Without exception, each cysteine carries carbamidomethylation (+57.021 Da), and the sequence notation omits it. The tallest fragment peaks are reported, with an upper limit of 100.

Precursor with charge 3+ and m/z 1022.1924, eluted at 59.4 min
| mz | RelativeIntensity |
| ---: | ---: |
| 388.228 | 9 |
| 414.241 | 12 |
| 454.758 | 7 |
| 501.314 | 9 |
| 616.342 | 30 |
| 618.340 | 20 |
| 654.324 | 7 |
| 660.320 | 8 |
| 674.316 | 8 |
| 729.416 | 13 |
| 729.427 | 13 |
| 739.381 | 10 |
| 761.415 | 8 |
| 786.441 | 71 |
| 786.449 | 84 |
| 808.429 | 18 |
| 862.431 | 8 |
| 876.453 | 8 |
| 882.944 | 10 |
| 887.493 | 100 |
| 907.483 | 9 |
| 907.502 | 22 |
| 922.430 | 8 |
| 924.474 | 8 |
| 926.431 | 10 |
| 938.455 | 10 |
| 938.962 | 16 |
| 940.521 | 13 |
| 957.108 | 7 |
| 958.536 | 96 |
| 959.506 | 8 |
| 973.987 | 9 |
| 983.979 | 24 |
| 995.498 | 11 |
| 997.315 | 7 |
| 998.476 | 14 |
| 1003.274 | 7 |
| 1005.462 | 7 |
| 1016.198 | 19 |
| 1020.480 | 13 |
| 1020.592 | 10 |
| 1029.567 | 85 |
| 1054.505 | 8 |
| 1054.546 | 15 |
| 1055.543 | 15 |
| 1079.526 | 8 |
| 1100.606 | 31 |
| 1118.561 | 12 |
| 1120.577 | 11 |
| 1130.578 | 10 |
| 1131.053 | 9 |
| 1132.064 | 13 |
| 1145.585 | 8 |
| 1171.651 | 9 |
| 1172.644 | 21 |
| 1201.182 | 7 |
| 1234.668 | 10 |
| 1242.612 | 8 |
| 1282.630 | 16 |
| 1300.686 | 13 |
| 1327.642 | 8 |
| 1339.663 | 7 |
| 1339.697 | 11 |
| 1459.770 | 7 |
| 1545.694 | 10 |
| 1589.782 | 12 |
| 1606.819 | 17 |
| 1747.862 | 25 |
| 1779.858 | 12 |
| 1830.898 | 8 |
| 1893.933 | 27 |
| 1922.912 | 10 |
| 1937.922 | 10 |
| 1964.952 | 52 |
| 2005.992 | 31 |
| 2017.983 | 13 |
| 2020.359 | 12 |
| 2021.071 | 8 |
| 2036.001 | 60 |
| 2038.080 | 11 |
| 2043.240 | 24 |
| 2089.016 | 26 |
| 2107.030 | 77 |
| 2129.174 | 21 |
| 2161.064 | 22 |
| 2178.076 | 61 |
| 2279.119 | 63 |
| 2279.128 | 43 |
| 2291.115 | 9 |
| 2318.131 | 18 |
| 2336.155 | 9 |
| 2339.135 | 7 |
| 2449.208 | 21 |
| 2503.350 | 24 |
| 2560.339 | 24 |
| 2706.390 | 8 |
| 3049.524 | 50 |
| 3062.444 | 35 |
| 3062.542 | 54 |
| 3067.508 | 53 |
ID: unknown
Measured neutral mass: 3063.555 Da

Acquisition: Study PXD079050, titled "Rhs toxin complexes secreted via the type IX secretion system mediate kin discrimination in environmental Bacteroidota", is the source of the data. The sample material stems from Chryseobacterium nematophagum. Experimental condition: material: culture supernatant (secreted proteins); time: overnight culture; extract: TCA precipitation. Proteolytic enzyme: trypsin. Data were collected on timsTOF HT.